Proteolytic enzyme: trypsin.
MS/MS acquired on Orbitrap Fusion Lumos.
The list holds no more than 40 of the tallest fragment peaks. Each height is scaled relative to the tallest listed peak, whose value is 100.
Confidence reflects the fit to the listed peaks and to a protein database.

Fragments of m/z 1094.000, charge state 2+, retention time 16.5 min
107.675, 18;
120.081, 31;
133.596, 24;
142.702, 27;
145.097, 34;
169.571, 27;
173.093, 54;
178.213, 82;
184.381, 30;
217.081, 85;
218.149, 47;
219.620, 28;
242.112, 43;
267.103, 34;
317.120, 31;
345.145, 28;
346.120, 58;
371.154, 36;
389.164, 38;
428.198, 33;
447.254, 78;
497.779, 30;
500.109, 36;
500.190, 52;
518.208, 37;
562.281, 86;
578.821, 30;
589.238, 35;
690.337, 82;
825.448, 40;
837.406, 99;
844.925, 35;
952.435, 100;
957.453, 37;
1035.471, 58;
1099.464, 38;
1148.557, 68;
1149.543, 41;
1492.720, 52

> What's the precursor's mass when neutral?
2185.985 Da, i.e. (m/z − 1.00728) × 2.

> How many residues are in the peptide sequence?
20 residues long.

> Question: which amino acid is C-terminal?
Lysine (K)

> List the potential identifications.
TASEELAC[Carbamidomethyl]LLM[Oxidation]DFGADTQAK
Probability correct: 99%

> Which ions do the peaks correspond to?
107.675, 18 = n/a;
120.081, 31 = Imm-F;
133.596, 24 = n/a;
142.702, 27 = n/a;
145.097, 34 = a2;
169.571, 27 = n/a;
173.093, 54 = b2;
178.213, 82 = n/a;
184.381, 30 = n/a;
217.081, 85 = int SE;
218.149, 47 = y2;
219.620, 28 = n/a;
242.112, 43 = b3-H2O;
267.103, 34 = n/a;
317.120, 31 = n/a;
345.145, 28 = n/a;
346.120, 58 = int SEE;
371.154, 36 = b4-H2O;
389.164, 38 = b4;
428.198, 33 = n/a;
447.254, 78 = y4;
497.779, 30 = n/a;
500.109, 36 = n/a;
500.190, 52 = b5-H2O;
518.208, 37 = b5;
562.281, 86 = y5;
578.821, 30 = n/a;
589.238, 35 = n/a;
690.337, 82 = y7;
825.448, 40 = n/a;
837.406, 99 = y8;
844.925, 35 = n/a;
952.435, 100 = y9;
957.453, 37 = n/a;
1035.471, 58 = y10-CH4SO;
1099.464, 38 = y10;
1148.557, 68 = y11-CH4SO;
1149.543, 41 = n/a;
1492.720, 52 = n/a

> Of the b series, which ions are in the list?
b2, b4 and b5.

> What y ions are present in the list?
y2, y4, y5, y7, y8, y9 and y10.

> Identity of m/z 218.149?
The signal at m/z 218.149 corresponds to y2, namely the last 2 residues (AK), charge 1+.